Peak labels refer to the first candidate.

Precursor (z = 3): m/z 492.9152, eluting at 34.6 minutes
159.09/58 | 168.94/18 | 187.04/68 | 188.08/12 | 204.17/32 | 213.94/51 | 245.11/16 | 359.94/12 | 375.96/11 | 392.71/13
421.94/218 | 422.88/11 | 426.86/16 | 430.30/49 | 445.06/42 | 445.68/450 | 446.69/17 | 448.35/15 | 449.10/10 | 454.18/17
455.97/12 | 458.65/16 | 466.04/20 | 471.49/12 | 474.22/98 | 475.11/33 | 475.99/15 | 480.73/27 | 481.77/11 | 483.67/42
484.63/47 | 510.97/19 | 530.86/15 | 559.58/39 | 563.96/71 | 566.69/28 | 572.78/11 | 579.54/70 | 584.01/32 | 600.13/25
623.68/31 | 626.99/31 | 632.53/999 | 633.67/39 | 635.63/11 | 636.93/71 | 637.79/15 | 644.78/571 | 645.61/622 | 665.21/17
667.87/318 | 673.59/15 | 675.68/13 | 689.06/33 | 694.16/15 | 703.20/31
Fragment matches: 204.17 -> y2 +GK | 584.01 -> y11^2 | 632.53 -> y12^2 +P | 421.94 -> y12^3 | 667.87 -> y13^2 +A | 445.68 -> y13^3
Rank 1: AAAPEGFDSIKAN(deam)GK (85%)
Modifications: deamidation on N13; Molecular formula: C64H101N17O23; Intensity explained: 44%; Bonds covered: 4 of 14; Source protein: Pyruvate:ferredoxin oxidoreductase (nifJ, A0A4P9C5U9); Taxon: Eubacterium maltosivorans

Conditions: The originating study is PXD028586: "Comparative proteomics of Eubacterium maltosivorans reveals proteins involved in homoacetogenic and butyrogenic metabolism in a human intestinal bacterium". Taxon: Eubacterium maltosivorans. Recorded for this sample: material: cells; time: late exponential phase. Enzyme: trypsin. Which instrument and fragmentation? LTQ Orbitrap and CID. Fragment tolerance: 0.5 m/z.